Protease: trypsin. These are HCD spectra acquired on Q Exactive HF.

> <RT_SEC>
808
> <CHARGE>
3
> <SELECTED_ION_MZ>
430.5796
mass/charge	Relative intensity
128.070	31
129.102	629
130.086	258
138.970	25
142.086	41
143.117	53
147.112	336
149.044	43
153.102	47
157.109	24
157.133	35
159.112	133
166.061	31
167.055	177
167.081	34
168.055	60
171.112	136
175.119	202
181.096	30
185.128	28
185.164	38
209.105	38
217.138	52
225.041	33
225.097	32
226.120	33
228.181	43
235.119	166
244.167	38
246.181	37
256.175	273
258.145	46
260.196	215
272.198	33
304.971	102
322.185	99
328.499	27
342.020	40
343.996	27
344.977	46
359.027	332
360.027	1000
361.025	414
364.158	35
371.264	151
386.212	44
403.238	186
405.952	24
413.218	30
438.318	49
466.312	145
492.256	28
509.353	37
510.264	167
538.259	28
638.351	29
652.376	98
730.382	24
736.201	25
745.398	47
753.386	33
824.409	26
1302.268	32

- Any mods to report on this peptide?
  No, nothing to report.

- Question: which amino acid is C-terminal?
  Lysine, written K.

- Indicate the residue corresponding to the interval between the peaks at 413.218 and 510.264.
  Gap of 97.046 observed, consistent with residue mass 97.053 for proline (P).

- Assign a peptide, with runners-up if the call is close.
  RVPLADKPHEK [0.99]

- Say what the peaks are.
  129.102  y1-H2O
130.086  y1-NH3
147.112  y1
228.181  a2
256.175  b2
258.145  y2-H2O
364.158  int(PHE)
413.218  y3
438.318  a4
466.312  b4
492.256  y4-H2O
510.264  y4
638.351  y5
652.376  b6
753.386  y6

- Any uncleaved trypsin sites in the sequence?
  1, C-terminal to R1.

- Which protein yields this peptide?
  E3 ubiquitin-protein ligase TRIM23 (Trim23, Q8BGX0), residues 165 to 175.

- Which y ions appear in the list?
  y1, y3, y4, y5 and y6.

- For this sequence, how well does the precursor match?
  From the calculated m/z, 430.5823, an error of -6.3 ppm follows.